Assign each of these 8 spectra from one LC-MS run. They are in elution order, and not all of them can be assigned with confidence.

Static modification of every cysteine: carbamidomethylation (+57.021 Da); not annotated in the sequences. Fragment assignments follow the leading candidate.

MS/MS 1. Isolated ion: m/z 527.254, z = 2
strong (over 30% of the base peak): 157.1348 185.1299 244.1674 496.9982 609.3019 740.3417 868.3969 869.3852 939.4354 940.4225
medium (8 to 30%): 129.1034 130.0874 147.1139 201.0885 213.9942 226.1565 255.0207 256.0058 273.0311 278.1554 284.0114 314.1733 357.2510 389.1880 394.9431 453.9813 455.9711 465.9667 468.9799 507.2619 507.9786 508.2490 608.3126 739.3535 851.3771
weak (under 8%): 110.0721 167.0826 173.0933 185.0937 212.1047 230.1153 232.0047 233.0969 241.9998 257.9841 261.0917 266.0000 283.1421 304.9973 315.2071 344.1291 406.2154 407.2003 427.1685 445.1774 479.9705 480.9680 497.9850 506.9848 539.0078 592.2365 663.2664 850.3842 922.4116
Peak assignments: {"y1-H2O": 129.1034, "y1-NH3": 130.0874, "y1": 147.1139, "a2": 157.1348, "internal-AE-CO": 173.0933, "b2": 185.1299, "internal-AE": 201.0885, "internal-MT": 233.0969, "internal-EM": 261.0917, "y2": 278.1554, "b3": 314.1733, "y3-H2O": 389.1880, "y3": 407.2003, "y4": 508.2490, "y5": 609.3019, "y6": 740.3417, "y7-H2O": 851.3771, "y7": 869.3852, "y8-H2O": 922.4116, "y8": 940.4225}
Interpretation: IAEMTTQ(+0.98)MK (99%)

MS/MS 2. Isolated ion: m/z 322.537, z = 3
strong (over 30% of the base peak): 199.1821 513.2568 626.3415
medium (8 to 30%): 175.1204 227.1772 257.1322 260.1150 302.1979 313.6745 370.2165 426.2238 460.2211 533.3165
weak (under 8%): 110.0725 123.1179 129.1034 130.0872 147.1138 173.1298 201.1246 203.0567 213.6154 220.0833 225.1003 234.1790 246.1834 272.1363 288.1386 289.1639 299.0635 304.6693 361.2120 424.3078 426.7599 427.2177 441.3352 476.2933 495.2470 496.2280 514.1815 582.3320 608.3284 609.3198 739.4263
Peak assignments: {"imm. H": 110.0725, "internal-IS-CO": 173.1298, "y1": 175.1204, "a2": 199.1821, "internal-IS": 201.1246, "y3(2+)": 213.6154, "internal-SH": 225.1003, "b2": 227.1772, "y4(2+)": 257.1322, "y2-NH3": 272.1363, "y2": 289.1639, "y5-H2O(2+)": 304.6693, "y5(2+)": 313.6745, "y6-H2O(2+)": 361.2120, "y6(2+)": 370.2165, "y3": 426.2238, "y7(2+)": 426.7599, "y4-H2O": 495.2470, "y4-NH3": 496.2280, "y4": 513.2568, "y5-H2O": 608.3284, "y5-NH3": 609.3198, "y5": 626.3415, "y6": 739.4263}
Interpretation: ILIISHNR (99%)

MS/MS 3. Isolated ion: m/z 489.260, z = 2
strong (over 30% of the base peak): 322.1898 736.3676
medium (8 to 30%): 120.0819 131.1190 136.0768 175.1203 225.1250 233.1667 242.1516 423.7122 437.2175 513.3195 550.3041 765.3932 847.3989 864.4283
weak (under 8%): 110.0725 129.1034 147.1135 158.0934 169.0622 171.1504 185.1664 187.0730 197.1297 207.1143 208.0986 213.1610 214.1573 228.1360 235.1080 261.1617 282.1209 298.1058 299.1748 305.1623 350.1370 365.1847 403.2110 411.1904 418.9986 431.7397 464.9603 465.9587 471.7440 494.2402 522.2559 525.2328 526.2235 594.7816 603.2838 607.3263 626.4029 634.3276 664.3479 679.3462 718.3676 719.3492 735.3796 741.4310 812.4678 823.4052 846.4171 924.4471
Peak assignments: {"imm. F": 120.0819, "y1-NH3": 158.0934, "y1": 175.1203, "internal-GQ(+0.98)": 187.0730, "a2": 214.1573, "b2-NH3": 225.1250, "b2": 242.1516, "b3": 299.1748, "y2-NH3": 305.1623, "y2": 322.1898, "b4-NH3": 411.1904, "y7-H2O(2+)": 423.7122, "y3": 437.2175, "y4": 550.3041, "y5": 679.3462, "y6": 736.3676, "y7-H2O": 846.4171, "y7-NH3": 847.3989, "y7": 864.4283}
Interpretation: LQGQ(+0.98)LDFR (99%)

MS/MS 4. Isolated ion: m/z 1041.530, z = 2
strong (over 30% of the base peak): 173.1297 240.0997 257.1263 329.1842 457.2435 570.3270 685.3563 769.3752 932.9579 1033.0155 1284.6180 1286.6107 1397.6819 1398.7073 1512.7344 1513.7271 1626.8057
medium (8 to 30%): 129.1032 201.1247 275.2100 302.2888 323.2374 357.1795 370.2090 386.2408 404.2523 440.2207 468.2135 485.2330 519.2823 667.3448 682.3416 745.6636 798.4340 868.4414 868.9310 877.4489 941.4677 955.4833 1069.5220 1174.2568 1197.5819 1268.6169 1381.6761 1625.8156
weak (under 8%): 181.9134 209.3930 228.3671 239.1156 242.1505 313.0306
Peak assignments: {"y1-H2O": 129.1032, "a2": 173.1297, "b2": 201.1247, "internal-LQ": 242.1505, "internal-QQ": 257.1263, "y2": 275.2100, "b3": 329.1842, "internal-QLD": 357.1795, "internal-LQQ": 370.2090, "y3-H2O": 386.2408, "y3": 404.2523, "b4-NH3": 440.2207, "b4": 457.2435, "y4": 519.2823, "b5": 570.3270, "b6-H2O": 667.3448, "y5": 682.3416, "b6": 685.3563, "y6": 769.3752, "b7": 798.4340, "y7": 868.4414, "y15-NH3(2+)": 868.9310, "y15(2+)": 877.4489, "y16-NH3(2+)": 932.9579, "y16(2+)": 941.4677, "y8": 955.4833, "p-NH3(2+)": 1033.0155, "y9": 1069.5220, "y10": 1197.5819, "y11": 1284.6180, "y12": 1397.6819, "y13": 1512.7344, "y13 M+1": 1513.7271, "y14": 1625.8156, "y14 M+1": 1626.8057}
Interpretation: SLQQLDISQNSVSYDEKK (99%)

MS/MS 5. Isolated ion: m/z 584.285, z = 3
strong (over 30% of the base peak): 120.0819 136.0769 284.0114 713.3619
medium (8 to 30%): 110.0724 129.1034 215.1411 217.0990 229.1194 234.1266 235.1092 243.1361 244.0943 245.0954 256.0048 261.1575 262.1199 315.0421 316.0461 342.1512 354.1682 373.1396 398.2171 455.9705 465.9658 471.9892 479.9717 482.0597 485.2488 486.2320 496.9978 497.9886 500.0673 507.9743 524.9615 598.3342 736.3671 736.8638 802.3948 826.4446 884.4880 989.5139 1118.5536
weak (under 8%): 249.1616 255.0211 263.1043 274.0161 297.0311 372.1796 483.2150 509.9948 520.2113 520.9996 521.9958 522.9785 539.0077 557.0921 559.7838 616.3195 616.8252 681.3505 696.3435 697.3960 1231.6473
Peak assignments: {"imm. H": 110.0724, "imm. F": 120.0819, "y1-H2O": 129.1034, "imm. Y": 136.0769, "internal-EL-CO": 215.1411, "internal-LD": 229.1194, "a2": 234.1266, "internal-EL": 243.1361, "internal-NQ(+0.98)": 244.0943, "b2-NH3": 245.0954, "y2": 261.1575, "b2": 262.1199, "internal-Q(+0.98)EL-H2O": 354.1682, "internal-Q(+0.98)EL": 372.1796, "internal-NQ(+0.98)E": 373.1396, "y3": 398.2171, "y4": 485.2488, "b4": 520.2113, "y9(2+)": 559.7838, "y5": 598.3342, "y10(2+)": 616.3195, "y10(2+) M+1": 616.8252, "y6-NH3": 696.3435, "y6": 713.3619, "y12-H2O(2+)": 736.3671, "y12-NH3(2+)": 736.8638, "y13(2+)": 802.3948, "y7": 826.4446, "y8": 989.5139, "y9": 1118.5536, "y10": 1231.6473}
Interpretation: FNQ(+0.98)ELEYLDLSHNK (75%); FN(+0.98)QELEYLDLSHNK (25%)
The fragments leave the site open.

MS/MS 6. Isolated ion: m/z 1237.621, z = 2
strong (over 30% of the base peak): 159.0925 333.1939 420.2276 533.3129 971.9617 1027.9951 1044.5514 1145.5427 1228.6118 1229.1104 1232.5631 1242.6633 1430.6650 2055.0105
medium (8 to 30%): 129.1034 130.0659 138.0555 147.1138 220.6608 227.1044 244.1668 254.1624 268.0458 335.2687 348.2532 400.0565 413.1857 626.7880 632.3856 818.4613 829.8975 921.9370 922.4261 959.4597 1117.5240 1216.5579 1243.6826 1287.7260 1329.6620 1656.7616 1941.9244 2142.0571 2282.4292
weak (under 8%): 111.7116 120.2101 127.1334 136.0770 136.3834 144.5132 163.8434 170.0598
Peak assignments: {"y1-H2O": 129.1034, "y1": 147.1138, "imm. W": 159.0925, "internal-PE": 227.1044, "b2": 254.1624, "y2": 333.1939, "internal-PEW": 413.1857, "y3": 420.2276, "y4": 533.3129, "y5": 632.3856, "y6": 818.4613, "b17(2+)": 921.9370, "b10": 959.4597, "b19(2+)": 1027.9951, "y8": 1044.5514, "b11": 1145.5427, "p-H2O(2+)": 1228.6118, "p-NH3(2+)": 1229.1104, "b12": 1232.5631, "y10": 1242.6633, "b14": 1430.6650, "b16": 1656.7616, "b18": 1941.9244, "b19": 2055.0105, "b20": 2142.0571}
Interpretation: RPSTSSASGQWSPTPEWVLSWK (99%)

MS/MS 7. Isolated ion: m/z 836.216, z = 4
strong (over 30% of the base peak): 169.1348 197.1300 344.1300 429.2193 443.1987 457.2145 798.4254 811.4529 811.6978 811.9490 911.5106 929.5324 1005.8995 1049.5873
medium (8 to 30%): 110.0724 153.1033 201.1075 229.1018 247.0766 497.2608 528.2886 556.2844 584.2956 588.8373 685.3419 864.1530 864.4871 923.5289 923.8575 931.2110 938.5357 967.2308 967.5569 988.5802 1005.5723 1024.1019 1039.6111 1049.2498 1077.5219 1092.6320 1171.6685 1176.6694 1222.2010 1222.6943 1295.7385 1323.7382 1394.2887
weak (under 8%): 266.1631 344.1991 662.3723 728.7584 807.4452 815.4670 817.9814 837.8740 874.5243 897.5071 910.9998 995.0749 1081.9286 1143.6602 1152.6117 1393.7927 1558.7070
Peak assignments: {"imm. H": 110.0724, "a2": 169.1348, "b2": 197.1300, "internal-PM-CO": 201.1075, "internal-PM": 229.1018, "internal-MD": 247.0766, "internal-HK": 266.1631, "internal-PMD": 344.1300, "internal-PVF": 344.1991, "b4": 443.1987, "internal-PMDI": 457.2145, "y4": 497.2608, "a5": 528.2886, "b5": 556.2844, "y5": 584.2956, "y10(2+)": 588.8373, "y11(2+)": 662.3723, "y6": 685.3419, "y19(3+)": 728.7584, "y7": 798.4254, "y29(4+)": 811.4529, "y29(4+) M+1": 811.6978, "y29(4+) M+2": 811.9490, "y14(2+)": 817.9814, "y23(3+)": 864.1530, "y23(3+) M+1": 864.4871, "y15(2+)": 874.5243, "b17(2+)": 910.9998, "y8": 911.5106, "y25(3+)": 929.5324, "y26(3+)": 967.2308, "y26(3+) M+1": 967.5569, "y17(2+)": 988.5802, "y27(3+)": 1005.5723, "y27(3+) M+1": 1005.8995, "y18(2+)": 1024.1019, "y9": 1039.6111, "y28(3+)": 1049.2498, "y28(3+) M+1": 1049.5873, "y19(2+)": 1092.6320, "y21(2+)": 1171.6685, "y10": 1176.6694, "y22(2+)": 1222.2010, "y22(2+) M+1": 1222.6943, "y23(2+)": 1295.7385, "y11": 1323.7382, "y25(2+)": 1393.7927, "y25(2+) M+1": 1394.2887}
Interpretation: VPMDIPVFTGTHADLLIVVFHKIITSGHQR (99%)

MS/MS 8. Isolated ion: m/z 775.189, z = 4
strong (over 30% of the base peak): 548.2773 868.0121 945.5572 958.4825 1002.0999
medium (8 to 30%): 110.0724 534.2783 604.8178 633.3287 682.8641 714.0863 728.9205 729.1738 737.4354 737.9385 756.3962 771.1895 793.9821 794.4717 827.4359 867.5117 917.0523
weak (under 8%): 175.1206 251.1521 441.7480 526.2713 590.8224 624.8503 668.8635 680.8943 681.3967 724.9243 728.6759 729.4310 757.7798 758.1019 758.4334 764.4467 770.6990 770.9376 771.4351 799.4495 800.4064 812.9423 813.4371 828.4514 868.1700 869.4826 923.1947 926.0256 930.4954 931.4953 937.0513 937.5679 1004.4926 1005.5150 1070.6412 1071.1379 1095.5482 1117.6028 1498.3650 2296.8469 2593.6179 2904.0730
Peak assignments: {"imm. H": 110.0724, "y1": 175.1206, "internal-HI": 251.1521, "b10(2+)": 548.2773, "b11(2+)": 604.8178, "b12(2+)": 633.3287, "y12(2+)": 680.8943, "y12(2+) M+1": 681.3967, "b13(2+)": 682.8641, "y19(3+)": 714.0863, "y26(4+)": 728.6759, "y13-NH3(2+)": 728.9205, "y13(2+)": 737.4354, "y13(2+) M+1": 737.9385, "b14(2+)": 756.3962, "y20(3+)": 757.7798, "p-NH3(4+)": 770.9376, "y14(2+)": 793.9821, "a8": 799.4495, "b15(2+)": 812.9423, "b8": 827.4359, "y15(2+)": 867.5117, "y15(2+) M+1": 868.0121, "b16(2+)": 869.4826, "y16(2+)": 917.0523, "b17(2+)": 926.0256, "y17-NH3(2+)": 937.0513, "y17(2+)": 945.5572, "b9": 958.4825, "y18(2+)": 1002.0999, "y9-NH3": 1004.4926, "y19(2+)": 1070.6412, "y19(2+) M+1": 1071.1379, "b10": 1095.5482}
Interpretation: ADQSRVGLMHIGVFILLLLSGERNFGVR (90%)

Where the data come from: Organism: Homo sapiens. Peptides were generated by digestion with trypsin. Frag. method: HCD.